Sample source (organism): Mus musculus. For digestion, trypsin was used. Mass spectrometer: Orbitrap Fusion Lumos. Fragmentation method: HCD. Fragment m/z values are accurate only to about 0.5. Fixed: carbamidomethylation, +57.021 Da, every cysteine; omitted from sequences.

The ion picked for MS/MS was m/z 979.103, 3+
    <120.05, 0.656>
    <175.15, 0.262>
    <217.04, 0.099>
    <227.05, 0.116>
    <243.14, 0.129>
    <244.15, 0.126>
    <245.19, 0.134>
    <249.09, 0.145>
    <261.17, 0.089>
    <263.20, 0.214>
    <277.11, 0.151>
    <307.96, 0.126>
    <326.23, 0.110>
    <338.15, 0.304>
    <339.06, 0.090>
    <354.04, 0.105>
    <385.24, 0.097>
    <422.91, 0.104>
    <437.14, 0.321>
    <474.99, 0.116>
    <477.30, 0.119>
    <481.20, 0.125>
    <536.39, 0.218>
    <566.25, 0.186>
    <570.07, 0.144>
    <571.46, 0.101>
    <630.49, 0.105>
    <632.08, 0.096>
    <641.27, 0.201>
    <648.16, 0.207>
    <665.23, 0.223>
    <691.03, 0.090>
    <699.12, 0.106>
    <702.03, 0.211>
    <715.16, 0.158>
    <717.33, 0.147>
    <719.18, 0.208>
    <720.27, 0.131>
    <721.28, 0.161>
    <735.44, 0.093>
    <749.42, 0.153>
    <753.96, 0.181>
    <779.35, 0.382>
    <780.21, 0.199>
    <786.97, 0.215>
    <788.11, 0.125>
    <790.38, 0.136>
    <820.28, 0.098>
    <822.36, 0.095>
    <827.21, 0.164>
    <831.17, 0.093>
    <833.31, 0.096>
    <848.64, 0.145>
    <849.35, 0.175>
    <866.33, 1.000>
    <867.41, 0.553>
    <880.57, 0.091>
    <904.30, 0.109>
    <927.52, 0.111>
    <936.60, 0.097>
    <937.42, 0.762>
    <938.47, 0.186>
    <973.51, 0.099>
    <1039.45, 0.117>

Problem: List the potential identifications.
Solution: YLENQAFCFDFAFDETASNEVVYR (confidence 0.99)

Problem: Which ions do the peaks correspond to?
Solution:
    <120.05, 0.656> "Imm-F"
    <175.15, 0.262> "y1"
    <217.04, 0.099> "?"
    <227.05, 0.116> "?"
    <243.14, 0.129> "?"
    <244.15, 0.126> "?"
    <245.19, 0.134> "?"
    <249.09, 0.145> "a2"
    <261.17, 0.089> "?"
    <263.20, 0.214> "?"
    <277.11, 0.151> "b2"
    <307.96, 0.126> "?"
    <326.23, 0.110> "?"
    <338.15, 0.304> "y2"
    <339.06, 0.090> "?"
    <354.04, 0.105> "?"
    <385.24, 0.097> "?"
    <422.91, 0.104> "?"
    <437.14, 0.321> "y3"
    <474.99, 0.116> "?"
    <477.30, 0.119> "?"
    <481.20, 0.125> "?"
    <536.39, 0.218> "y4"
    <566.25, 0.186> "?"
    <570.07, 0.144> "?"
    <571.46, 0.101> "?"
    <630.49, 0.105> "?"
    <632.08, 0.096> "?"
    <641.27, 0.201> "?"
    <648.16, 0.207> "b5"
    <665.23, 0.223> "y5"
    <691.03, 0.090> "?"
    <699.12, 0.106> "?"
    <702.03, 0.211> "?"
    <715.16, 0.158> "?"
    <717.33, 0.147> "?"
    <719.18, 0.208> "b6"
    <720.27, 0.131> "?"
    <721.28, 0.161> "?"
    <735.44, 0.093> "?"
    <749.42, 0.153> "?"
    <753.96, 0.181> "b12(2+)"
    <779.35, 0.382> "y6"
    <780.21, 0.199> "y6 13C"
    <786.97, 0.215> "?"
    <788.11, 0.125> "?"
    <790.38, 0.136> "?"
    <820.28, 0.098> "?"
    <822.36, 0.095> "?"
    <827.21, 0.164> "b13(2+)"
    <831.17, 0.093> "?"
    <833.31, 0.096> "?"
    <848.64, 0.145> "?"
    <849.35, 0.175> "b7-NH3 or y7-NH3"
    <866.33, 1.000> "y7 or b7"
    <867.41, 0.553> "?"
    <880.57, 0.091> "?"
    <904.30, 0.109> "?"
    <927.52, 0.111> "?"
    <936.60, 0.097> "?"
    <937.42, 0.762> "y8"
    <938.47, 0.186> "y8 13C"
    <973.51, 0.099> "?"
    <1039.45, 0.117> "?"

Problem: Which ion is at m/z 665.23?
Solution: The peak at m/z 665.23 is assigned to y5, which represents the last 5 residues (EVVYR), charge 1+.

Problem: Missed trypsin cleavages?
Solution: None.